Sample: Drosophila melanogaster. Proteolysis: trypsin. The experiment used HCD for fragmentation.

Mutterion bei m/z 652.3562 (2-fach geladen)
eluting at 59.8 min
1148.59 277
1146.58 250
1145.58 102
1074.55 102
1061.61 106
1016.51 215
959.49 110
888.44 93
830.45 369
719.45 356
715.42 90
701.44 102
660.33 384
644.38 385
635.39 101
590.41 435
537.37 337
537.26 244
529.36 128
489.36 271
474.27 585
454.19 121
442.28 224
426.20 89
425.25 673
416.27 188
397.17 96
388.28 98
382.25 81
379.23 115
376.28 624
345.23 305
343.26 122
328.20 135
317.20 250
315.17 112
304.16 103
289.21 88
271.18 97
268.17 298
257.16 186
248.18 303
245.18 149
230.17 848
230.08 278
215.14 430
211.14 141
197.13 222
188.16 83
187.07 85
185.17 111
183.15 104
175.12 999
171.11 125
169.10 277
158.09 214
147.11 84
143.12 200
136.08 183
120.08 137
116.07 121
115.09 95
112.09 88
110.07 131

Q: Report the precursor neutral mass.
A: 1302.698 Da, from (m/z − 1.00728) × 2.

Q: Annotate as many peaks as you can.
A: 175.12 is y1, 345.23 is y3, 474.27 is y4, 660.33 is y6, 888.44 is y8, 317.20 is b1, 416.27 is b2, 529.36 is b3, 644.38 is b4, 715.42 is b5, 830.45 is b6, 959.49 is b7, 1016.51 is b8, 158.09 is y1-NH3, 271.18 is y2-NH3, 328.20 is y3-NH3, 289.21 is a1, 388.28 is a2, 112.09 is R-NH3 immonium, 230.17 is whole tag

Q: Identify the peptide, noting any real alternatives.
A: (tmt)-SVLDADEGIR
ID confidence: very strong, 99%

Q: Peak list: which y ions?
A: y1, y3, y4, y6 and y8.

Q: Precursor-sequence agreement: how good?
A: The theoretical m/z is 652.3564, which gives an error of -0.3 ppm.

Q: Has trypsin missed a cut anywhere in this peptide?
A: Missed cleavages: none.

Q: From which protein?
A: Probable citrate synthase, mitochondrial (Cs1, Q9W401), residues 84 to 93 (other genes whose proteins hold it: 1).